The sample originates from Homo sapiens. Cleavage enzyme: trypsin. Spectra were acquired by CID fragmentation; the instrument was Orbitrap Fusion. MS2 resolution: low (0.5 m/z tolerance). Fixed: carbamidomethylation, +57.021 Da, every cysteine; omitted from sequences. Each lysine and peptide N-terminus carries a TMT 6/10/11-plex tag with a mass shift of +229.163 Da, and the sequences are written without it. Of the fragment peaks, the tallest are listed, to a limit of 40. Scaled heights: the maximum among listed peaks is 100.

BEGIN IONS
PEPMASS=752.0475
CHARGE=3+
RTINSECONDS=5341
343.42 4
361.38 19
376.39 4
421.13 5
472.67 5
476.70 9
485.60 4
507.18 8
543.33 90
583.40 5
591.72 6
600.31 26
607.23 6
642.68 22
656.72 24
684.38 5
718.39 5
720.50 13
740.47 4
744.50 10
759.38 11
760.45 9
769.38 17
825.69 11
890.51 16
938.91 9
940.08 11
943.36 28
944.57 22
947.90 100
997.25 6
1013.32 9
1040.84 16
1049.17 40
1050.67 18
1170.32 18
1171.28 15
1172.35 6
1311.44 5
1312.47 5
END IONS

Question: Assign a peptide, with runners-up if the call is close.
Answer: FSGYREDNIPQLEDVSR
Confidence in the match: 0.99
Lower-ranked matches: -

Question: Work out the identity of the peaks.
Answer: 361.38 = y3; 718.39 = y6; 943.36 = y8; 472.67 = y8++; 684.38 = b4; 485.60 = b6++; 1311.44 = b9; 656.72 = b9++; 769.38 = b11++; 825.69 = b12++; 947.90 = b14++; 997.25 = b15++; 1040.84 = b16++

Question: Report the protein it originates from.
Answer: Tyrosine 3-monooxygenase (TH, P07101), residues 292 to 308.

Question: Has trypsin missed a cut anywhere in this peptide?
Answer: Yes, 1; the enzyme did not cut after R5.

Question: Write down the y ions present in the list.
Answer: y3, y6 and y8.